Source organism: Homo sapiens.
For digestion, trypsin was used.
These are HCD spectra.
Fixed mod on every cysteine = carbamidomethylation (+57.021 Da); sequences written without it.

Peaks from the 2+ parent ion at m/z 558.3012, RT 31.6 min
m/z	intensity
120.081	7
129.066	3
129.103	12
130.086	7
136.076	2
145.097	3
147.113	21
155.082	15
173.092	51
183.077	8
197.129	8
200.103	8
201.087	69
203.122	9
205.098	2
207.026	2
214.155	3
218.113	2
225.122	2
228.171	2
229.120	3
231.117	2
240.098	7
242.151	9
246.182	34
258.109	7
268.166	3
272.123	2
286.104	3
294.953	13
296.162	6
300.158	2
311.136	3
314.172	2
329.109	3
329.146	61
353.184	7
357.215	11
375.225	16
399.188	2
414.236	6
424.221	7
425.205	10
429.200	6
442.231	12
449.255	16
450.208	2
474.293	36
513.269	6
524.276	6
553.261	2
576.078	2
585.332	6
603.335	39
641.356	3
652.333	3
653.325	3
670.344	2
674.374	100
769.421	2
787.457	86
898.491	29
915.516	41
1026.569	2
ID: AQ(+0.98)QLAEVEVK
Confidence: firm
Alternatives: none
Elemental formula: C48H82N12O18; Mass error: +0.8 ppm; Backbone bonds with an ion: 8 of 9; Protein match: Major vault protein (MVP, Q14764); Taxon: Homo sapiens; Order not shown by the fragments: A1-Q2
Peak annotations:
* 129.103 = y1-H2O
* 130.086 = y1-NH3
* 147.113 = y1
* 173.092 = a2
* 183.077 = b2-H2O
* 201.087 = b2
* 214.155 = int. QL-CO
* 228.171 = y2-H2O
* 229.120 = int. EV
* 242.151 = int. QL
* 246.182 = y2
* 258.109 = int. Q(+0.98)Q
* 296.162 = int. LAE-H2O
* 300.158 = int. AEV
* 311.136 = b3-H2O
* 314.172 = int. LAE
* 329.146 = b3
* 357.215 = y3-H2O
* 375.225 = y3
* 414.236 = a4
* 424.221 = b4-H2O
* 425.205 = b4-NH3
* 429.200 = int. AEVE
* 442.231 = b4
* 449.255 = y8-H2O++
* 474.293 = y4
* 513.269 = b5
* 603.335 = y5
* 674.374 = y6
* 787.457 = y7
* 898.491 = y8-NH3
* 915.516 = y8